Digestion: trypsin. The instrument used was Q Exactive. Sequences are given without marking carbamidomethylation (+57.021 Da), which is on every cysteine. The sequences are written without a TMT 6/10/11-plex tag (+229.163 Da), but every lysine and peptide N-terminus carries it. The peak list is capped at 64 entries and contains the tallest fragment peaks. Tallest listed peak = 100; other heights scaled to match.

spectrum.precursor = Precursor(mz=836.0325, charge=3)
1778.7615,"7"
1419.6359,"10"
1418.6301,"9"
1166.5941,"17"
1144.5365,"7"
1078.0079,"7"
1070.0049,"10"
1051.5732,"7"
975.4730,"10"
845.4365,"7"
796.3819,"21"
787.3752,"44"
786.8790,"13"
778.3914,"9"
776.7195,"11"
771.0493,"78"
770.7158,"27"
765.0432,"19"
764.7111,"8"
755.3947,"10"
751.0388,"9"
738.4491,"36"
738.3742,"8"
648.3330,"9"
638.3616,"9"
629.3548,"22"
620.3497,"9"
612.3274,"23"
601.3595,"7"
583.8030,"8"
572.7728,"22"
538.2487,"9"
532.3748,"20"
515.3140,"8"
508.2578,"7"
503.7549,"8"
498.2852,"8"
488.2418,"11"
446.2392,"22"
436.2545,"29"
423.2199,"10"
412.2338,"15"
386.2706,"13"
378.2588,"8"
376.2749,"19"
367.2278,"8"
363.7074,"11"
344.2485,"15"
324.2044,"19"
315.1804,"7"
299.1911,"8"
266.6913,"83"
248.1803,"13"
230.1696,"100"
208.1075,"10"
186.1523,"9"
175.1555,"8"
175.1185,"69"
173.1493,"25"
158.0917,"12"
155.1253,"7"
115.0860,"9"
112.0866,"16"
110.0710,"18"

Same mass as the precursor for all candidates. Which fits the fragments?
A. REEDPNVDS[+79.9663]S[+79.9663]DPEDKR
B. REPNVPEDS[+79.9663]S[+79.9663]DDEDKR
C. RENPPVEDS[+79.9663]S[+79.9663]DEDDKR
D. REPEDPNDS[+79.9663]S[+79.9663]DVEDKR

C
b and y ions that find a matching peak: 6 for A, 12 for B, 15 for C and 6 for D.

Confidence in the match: secure
Peak annotations:
mz,ion
112.0866,immonium R-NH3
158.0917,y1-NH3
175.1185,y1
230.1696,tag ion
266.6913,y2(2+)
315.1804,b3(2+)
324.2044,y3(2+)
363.7074,b4(2+)
386.2706,b1
412.2338,b5(2+)
423.2199,int(PPVE)
446.2392,y5(2+)
498.2852,b2-NH3
503.7549,y6(2+)
515.3140,b2
532.3748,y2
538.2487,int(PPVED)
583.8030,b8(2+)
601.3595,a3
612.3274,b3-NH3
629.3548,b3
1051.5732,b7
1166.5941,b8